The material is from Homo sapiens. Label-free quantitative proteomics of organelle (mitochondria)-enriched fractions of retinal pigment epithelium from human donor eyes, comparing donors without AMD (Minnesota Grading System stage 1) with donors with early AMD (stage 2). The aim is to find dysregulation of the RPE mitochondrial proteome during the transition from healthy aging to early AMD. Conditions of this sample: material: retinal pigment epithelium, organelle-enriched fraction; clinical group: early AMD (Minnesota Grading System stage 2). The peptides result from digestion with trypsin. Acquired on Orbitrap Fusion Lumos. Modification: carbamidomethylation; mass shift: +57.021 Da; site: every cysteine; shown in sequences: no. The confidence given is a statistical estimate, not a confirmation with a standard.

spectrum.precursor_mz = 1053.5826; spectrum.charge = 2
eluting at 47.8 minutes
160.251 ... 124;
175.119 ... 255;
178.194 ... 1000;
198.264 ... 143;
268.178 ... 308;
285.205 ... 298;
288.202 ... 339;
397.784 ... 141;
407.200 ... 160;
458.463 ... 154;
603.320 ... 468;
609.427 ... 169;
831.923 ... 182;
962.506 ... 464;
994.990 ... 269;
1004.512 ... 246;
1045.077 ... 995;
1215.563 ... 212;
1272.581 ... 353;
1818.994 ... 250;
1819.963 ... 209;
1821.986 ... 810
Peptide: KRPIILIGPQNCGQNELR [strong, 90%]
Molecular formula: C90H156N30O26S; Monoisotopic mass: 2105.1528 Da; Intensity explained: 51%; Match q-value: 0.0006; Taxon: Homo sapiens
Labelled peaks: y1 175.12 | b2-NH3 268.18 | b2 285.21 | y2 288.20 | p-NH3²⁺ 1045.08 | y10 1215.56 | y11 1272.58 | b16 1818.99 | y16 1821.99